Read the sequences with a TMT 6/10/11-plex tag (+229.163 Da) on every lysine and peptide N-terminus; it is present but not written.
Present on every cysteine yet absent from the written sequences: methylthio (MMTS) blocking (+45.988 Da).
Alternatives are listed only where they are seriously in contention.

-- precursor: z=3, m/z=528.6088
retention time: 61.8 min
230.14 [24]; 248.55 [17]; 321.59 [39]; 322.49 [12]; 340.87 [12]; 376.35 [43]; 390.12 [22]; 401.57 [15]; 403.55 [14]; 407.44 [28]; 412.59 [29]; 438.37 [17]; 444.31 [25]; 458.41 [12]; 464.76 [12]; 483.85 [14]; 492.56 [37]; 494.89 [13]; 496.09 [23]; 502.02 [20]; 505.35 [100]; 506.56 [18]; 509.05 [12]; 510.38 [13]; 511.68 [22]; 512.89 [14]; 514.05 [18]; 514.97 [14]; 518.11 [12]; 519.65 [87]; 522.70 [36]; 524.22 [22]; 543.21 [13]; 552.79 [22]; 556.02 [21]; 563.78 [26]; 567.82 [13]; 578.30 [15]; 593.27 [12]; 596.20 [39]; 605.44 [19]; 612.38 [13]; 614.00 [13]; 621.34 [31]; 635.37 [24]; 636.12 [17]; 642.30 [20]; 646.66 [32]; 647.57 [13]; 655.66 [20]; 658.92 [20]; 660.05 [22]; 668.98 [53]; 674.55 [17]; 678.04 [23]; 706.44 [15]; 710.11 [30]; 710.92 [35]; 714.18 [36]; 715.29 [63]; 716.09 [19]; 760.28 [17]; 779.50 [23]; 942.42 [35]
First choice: LWCTYHEK
Estimated confidence: 98%
Mods: only the fixed ones; Molecular formula: C67[13C]8H112N14[15N]2O17S2; Theoretical neutral mass: 1582.8042 Da; Error: +0.2 ppm; Precursor neutral mass: 1582.805 Da; Order not fixed by the main ion series: W2-T4
Assigned peaks: y1 at 376.35 | b4++ at 390.12 | y4++ at 403.55 | y2 at 505.35 | p-H2O+++ at 522.70 | y7++ at 621.34 | y3 at 642.30 | b4 at 779.50 | b5 at 942.42

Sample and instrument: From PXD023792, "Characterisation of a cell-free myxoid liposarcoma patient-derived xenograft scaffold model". Sample origin: Homo sapiens. The study builds a cell-free 3D model of myxoid liposarcoma by decellularising patient-derived xenograft tumours grown in nude mice. Mass spectrometry characterised the protein composition of the scaffolds (four replicates), which were then repopulated with sarcoma cells with or without FUS::DDIT3 expression and studied by RNA sequencing. Recorded for this sample: material: decellularised tumour scaffold; clinical group: myxoid liposarcoma. For digestion, trypsin was used. The peptide ions were fragmented by CID; the mass spectrometer was Orbitrap Fusion. Fragments were measured at unit resolution, so match them within 0.5 m/z.